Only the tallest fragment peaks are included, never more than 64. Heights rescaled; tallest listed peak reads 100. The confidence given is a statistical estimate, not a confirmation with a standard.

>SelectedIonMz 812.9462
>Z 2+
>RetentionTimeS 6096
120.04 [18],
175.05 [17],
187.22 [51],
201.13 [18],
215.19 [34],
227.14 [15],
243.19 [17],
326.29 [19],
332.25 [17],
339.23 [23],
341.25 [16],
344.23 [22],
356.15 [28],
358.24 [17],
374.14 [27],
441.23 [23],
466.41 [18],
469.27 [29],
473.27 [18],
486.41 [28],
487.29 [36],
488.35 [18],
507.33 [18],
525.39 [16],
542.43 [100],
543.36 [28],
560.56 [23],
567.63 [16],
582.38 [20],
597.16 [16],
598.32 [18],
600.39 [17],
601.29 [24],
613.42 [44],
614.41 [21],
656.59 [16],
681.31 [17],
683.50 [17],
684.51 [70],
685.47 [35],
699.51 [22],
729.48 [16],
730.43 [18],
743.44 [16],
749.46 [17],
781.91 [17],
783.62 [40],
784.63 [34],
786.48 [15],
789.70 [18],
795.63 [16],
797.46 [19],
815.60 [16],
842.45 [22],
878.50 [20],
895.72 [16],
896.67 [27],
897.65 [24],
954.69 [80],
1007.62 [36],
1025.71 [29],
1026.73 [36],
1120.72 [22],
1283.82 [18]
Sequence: EEDLLELVAAPLQGK
Confidence: 99%
Mods: none | Formula: C72H121N17O25 | Precursor mass error: +3.6 ppm | Protein match: Smg-4/UPF3 family protein (TGME49_315720, S8EQM1) | Location: 298-312 | Organism: Toxoplasma gondii | Precursor neutral mass: 1623.878 Da
Peak annotations:
mz,ion
332.25,y3+
542.43,y5+
613.42,y6+
684.51,y7+
783.62,y8+
896.67,y9+
1025.71,y10+
374.14,b3+
487.29,b4+
600.39,b5+
729.48,b6+
842.45,b7+
187.22,y2-NH3+
525.39,y5-NH3+
1120.72,y11-H2O+
356.15,b3-H2O+
469.27,b4-H2O+
582.38,b5-H2O+
543.36,y5+ 13C
614.41,y6+ 13C
685.47,y7+ 13C

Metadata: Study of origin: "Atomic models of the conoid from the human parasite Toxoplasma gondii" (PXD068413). Organism of origin: Toxoplasma gondii. The digest was prepared with trypsin. These spectra were measured on Orbitrap Eclipse. Expect fragment mass errors of up to 0.5 m/z.